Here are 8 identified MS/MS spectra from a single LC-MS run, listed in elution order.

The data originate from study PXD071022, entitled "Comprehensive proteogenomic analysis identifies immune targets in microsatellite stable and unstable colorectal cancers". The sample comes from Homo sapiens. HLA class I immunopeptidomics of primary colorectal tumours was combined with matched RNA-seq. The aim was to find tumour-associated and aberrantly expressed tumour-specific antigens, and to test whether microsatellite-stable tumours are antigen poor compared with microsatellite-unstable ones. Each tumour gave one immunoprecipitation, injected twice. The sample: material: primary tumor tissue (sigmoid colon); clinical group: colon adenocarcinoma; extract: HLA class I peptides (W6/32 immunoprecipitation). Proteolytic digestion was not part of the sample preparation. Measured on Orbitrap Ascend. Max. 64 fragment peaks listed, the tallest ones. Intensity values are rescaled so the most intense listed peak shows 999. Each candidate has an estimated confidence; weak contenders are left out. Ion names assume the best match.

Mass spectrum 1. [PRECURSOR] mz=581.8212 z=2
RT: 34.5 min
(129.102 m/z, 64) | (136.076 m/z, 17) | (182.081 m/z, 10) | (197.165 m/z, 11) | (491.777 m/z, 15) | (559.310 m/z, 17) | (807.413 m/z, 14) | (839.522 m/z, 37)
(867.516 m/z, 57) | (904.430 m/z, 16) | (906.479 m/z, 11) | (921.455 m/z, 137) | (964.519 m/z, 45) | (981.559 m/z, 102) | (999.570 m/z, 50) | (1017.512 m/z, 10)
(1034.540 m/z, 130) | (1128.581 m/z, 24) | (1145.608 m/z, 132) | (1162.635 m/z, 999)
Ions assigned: 182.08 -> y1 +Y | 807.41 -> y6 | 921.46 -> y7 +N | 1034.54 -> y8 +L | 867.52 -> b7 | 981.56 -> b8 +N | 904.43 -> y7-NH3 | 1017.51 -> y8-NH3 | 839.52 -> a7 | 1162.64 -> prec | 136.08 -> immonium Y
ID: KLNNRQLNY [99%]
Precursor mass error: +2.1 ppm
Neutral mass: 1161.628 Da

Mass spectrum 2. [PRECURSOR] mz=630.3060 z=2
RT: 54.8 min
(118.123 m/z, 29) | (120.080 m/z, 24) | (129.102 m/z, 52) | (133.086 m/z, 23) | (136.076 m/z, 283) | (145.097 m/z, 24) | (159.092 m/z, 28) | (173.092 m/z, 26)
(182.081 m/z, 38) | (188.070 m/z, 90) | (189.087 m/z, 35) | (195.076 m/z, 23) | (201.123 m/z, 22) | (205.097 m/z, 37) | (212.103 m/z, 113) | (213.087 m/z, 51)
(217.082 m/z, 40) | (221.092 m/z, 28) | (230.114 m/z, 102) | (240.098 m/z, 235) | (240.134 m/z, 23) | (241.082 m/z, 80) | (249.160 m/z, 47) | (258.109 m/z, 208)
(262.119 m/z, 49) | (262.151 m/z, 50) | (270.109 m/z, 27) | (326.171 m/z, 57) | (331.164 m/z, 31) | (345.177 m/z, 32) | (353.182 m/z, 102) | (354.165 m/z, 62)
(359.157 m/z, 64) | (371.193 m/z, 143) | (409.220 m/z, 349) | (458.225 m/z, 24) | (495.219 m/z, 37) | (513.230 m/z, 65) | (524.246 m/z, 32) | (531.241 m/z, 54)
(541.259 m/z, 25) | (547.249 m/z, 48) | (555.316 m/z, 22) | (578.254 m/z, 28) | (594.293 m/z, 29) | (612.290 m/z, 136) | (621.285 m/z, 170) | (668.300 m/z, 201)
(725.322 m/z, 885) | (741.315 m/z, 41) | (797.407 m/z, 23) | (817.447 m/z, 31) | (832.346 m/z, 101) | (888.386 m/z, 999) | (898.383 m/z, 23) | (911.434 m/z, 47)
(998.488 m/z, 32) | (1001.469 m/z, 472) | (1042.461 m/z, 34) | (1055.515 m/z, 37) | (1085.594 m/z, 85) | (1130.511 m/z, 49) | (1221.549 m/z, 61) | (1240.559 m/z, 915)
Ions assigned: 205.10 -> y1 +W | 262.12 -> y2 +G | 345.18 -> b3 +KES | 555.32 -> b5 +PL | 797.41 -> b7 +NQ | 998.49 -> b9 +NS | 1055.52 -> b10 +G | 240.13 -> b2-H2O | 159.09 -> immonium W
ID: KESPLNQNSGW [90%]
Precursor mass error: +2.6 ppm
Neutral mass: 1258.597 Da
Probable co-eluting peptide: QEIYGGSDSRF (2+), giving 258.11 -> b2 | 371.19 -> b3 | 409.22 -> y3 | 524.25 -> y4 | 668.30 -> y6 | 725.32 -> y7 | 888.39 -> y8 | 1001.47 -> y9 | 1130.51 -> y10

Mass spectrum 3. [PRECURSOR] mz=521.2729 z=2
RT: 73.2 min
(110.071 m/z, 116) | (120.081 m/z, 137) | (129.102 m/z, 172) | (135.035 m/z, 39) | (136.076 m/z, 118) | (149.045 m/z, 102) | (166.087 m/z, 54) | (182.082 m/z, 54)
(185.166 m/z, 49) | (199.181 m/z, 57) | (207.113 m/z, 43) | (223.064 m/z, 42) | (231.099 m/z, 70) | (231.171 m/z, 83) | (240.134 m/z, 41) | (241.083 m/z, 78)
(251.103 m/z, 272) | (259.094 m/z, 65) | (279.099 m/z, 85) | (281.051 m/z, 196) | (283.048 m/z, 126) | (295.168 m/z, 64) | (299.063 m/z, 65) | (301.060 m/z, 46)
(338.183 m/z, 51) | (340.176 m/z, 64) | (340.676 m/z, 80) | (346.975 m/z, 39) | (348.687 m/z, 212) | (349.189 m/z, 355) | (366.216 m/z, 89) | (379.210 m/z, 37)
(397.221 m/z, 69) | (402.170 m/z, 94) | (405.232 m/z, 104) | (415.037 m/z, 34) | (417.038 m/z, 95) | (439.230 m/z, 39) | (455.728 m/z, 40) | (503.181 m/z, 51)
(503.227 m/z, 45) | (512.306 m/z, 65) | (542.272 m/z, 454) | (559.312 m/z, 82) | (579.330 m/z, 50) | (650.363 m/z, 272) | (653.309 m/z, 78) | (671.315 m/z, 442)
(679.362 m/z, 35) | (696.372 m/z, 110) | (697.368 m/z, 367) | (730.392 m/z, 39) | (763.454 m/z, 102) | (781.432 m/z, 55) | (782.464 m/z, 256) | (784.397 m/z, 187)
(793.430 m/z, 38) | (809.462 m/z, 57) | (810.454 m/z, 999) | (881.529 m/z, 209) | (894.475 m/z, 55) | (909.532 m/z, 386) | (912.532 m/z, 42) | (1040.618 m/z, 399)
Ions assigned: 366.22 -> y3 +PHL | 579.33 -> y5 +VN | 650.36 -> y6 +A | 763.45 -> y7 +I | 279.10 -> b2 +DY | 455.73 -> b8^2 | 251.10 -> a2 | 110.07 -> immonium H | 136.08 -> immonium Y
ID: DYIAVNPHL [90%]
Precursor mass error: +2.1 ppm
Neutral mass: 1040.531 Da

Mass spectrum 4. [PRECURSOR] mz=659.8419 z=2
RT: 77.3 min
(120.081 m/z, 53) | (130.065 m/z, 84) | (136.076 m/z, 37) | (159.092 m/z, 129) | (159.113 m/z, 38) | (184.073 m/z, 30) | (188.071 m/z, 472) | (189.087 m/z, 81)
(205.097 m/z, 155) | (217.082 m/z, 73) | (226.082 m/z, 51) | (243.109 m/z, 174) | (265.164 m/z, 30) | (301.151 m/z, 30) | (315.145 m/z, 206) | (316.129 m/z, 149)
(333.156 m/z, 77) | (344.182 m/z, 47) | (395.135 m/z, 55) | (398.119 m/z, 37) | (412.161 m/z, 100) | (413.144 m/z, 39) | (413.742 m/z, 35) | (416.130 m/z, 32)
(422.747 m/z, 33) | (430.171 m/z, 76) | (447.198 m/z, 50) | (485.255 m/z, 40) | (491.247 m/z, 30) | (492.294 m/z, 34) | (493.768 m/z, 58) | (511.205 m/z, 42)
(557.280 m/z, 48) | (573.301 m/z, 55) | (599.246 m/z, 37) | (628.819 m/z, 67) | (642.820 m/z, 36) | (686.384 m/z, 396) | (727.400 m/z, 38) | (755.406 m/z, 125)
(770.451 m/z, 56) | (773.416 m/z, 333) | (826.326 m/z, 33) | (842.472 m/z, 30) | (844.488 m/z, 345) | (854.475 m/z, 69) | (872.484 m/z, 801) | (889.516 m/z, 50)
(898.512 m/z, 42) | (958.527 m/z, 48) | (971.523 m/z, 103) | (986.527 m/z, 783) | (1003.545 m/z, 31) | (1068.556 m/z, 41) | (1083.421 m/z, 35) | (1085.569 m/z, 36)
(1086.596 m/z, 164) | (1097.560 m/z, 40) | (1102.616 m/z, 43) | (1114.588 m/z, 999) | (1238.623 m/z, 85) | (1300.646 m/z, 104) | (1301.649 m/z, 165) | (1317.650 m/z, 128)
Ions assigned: 205.10 -> y1 +W | 333.16 -> y2 +Q | 447.20 -> y3 +N | 217.08 -> b2 +SE | 573.30 -> b5 +IRS | 686.38 -> b6 +I | 773.42 -> b7 +S | 872.48 -> b8 +V | 986.53 -> b9 +N | 493.77 -> b9^2 | 1114.59 -> b10 +Q | 315.15 -> y2-H2O | 316.13 -> y2-NH3 | 430.17 -> y3-NH3 | 1085.57 -> y9-NH3 | 755.41 -> b7-H2O | 854.48 -> b8-H2O | 485.26 -> b9-NH3^2 | 1097.56 -> b10-NH3 | 189.09 -> a2 | 844.49 -> a8 | 958.53 -> a9 | 1086.60 -> a10 | 243.11 -> NQ internal | 301.15 -> SVN internal | 159.09 -> immonium W
ID: SEIRSISVNQW [99%]
Precursor mass error: +1.2 ppm
Neutral mass: 1317.669 Da

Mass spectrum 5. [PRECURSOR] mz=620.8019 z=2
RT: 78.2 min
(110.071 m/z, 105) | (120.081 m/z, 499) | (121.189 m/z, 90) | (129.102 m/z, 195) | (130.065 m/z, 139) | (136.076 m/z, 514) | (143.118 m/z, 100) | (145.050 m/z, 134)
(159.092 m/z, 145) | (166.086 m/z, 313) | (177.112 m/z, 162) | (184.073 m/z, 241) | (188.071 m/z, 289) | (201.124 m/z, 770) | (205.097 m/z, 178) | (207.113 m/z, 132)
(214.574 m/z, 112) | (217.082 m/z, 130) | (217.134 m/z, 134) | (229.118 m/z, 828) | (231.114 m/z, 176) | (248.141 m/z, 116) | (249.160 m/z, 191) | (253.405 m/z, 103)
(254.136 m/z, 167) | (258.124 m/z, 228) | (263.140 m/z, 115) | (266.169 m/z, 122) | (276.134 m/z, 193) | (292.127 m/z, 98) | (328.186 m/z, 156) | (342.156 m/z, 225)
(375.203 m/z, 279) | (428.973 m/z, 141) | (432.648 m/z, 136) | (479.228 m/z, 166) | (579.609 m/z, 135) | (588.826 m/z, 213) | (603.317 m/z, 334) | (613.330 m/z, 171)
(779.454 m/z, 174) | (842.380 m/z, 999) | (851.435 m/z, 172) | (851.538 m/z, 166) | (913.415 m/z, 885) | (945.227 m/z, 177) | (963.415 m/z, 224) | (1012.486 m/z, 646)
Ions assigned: 205.10 -> y1 +W | 342.16 -> y2 +H | 842.38 -> y7 | 913.42 -> y8 +A | 1012.49 -> y9 +V | 229.12 -> b2 +VE | 328.19 -> b3 +V | 201.12 -> a2 | 110.07 -> immonium H | 159.09 -> immonium W
ID: VEVAGQDISHW [99%]
Precursor mass error: +0.7 ppm
Neutral mass: 1239.589 Da

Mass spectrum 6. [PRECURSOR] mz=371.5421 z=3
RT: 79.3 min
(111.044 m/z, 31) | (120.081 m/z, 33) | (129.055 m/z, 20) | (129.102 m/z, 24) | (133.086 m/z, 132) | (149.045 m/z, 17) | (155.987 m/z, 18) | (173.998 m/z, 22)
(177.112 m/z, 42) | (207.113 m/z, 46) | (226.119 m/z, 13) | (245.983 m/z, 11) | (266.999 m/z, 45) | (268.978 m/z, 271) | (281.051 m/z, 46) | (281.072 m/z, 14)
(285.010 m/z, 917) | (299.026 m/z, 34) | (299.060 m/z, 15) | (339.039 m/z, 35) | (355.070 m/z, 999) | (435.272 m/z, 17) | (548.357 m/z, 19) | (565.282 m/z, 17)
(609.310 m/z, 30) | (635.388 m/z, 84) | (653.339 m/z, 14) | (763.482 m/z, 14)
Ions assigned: 435.27 -> y3 +RIF | 548.36 -> y4 +I | 635.39 -> y5 +S | 763.48 -> y6 +K | 207.11 -> a2 | 120.08 -> immonium F
ID: SFDKSIRIF [90%]
Precursor mass error: +1.7 ppm
Neutral mass: 1111.604 Da

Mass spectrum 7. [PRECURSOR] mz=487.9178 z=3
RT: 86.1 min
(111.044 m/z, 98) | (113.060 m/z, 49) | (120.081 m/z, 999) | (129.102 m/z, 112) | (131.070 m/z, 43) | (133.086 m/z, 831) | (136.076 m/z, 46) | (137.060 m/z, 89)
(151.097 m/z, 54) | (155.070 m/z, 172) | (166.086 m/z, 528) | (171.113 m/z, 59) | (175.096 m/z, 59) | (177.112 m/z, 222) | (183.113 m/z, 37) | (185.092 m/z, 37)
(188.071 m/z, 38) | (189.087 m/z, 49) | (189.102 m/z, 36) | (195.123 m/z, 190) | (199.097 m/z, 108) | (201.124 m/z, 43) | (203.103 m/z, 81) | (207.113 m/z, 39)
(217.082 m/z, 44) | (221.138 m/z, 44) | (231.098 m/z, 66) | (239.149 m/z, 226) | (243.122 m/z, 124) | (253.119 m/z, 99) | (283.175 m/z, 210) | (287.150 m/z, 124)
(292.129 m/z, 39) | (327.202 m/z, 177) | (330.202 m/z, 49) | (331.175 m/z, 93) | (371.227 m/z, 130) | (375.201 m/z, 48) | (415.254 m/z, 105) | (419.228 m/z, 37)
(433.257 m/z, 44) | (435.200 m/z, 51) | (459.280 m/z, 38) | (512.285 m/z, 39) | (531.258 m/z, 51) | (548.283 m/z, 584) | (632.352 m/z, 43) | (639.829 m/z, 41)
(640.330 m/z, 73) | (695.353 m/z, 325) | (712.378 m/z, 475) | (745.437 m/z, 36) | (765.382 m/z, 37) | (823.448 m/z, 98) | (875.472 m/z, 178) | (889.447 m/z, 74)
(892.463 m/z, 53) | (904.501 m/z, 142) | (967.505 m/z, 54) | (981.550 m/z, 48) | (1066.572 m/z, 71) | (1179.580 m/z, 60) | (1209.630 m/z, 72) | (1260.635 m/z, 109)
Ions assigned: 166.09 -> y1 +F | 253.12 -> y2 +S | 433.26 -> b3 +RYL | 548.28 -> b4 +D | 695.35 -> b5 +F | 823.45 -> b6 +K | 512.29 -> b8^2 +VT | 1209.63 -> b10 +EG | 292.13 -> y3-H2O | 531.26 -> b4-NH3 | 904.50 -> b7-H2O | 639.83 -> b11-H2O^2 | 120.08 -> immonium F | 136.08 -> immonium Y
ID: RYLDFKVTEGSF [99%]
Precursor mass error: +1.1 ppm
Neutral mass: 1460.732 Da

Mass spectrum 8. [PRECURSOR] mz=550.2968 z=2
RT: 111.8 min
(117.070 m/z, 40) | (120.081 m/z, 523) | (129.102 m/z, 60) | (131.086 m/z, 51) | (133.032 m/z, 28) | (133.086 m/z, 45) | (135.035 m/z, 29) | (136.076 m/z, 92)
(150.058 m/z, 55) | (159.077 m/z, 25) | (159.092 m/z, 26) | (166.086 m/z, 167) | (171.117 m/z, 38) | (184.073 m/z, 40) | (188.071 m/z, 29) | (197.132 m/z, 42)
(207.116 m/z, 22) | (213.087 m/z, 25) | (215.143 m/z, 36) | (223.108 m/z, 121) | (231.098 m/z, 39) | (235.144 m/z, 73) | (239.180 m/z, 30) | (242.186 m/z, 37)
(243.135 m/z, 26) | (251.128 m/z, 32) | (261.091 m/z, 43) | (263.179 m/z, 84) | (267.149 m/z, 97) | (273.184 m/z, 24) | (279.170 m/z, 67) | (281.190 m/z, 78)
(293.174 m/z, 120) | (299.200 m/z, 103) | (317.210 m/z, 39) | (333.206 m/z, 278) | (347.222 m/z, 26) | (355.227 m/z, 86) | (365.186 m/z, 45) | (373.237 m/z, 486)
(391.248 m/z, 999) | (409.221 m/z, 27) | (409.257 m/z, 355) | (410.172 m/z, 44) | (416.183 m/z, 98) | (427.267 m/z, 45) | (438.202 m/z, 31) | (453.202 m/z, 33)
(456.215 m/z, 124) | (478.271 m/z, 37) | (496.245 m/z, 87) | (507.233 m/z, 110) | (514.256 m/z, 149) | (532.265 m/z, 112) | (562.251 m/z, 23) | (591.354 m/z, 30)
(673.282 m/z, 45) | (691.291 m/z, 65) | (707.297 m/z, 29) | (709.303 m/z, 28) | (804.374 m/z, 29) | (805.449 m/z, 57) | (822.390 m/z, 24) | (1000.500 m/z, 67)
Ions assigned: 150.06 -> y1 +M | 365.19 -> y3 +KS | 478.27 -> y4 +I | 591.35 -> y5 +L | 805.45 -> y7 +DV | 410.17 -> b3 +FFD | 267.15 -> a2 | 120.08 -> immonium F
ID: FFDVLIKSM [90%]
Precursor mass error: +0.6 ppm
Neutral mass: 1098.579 Da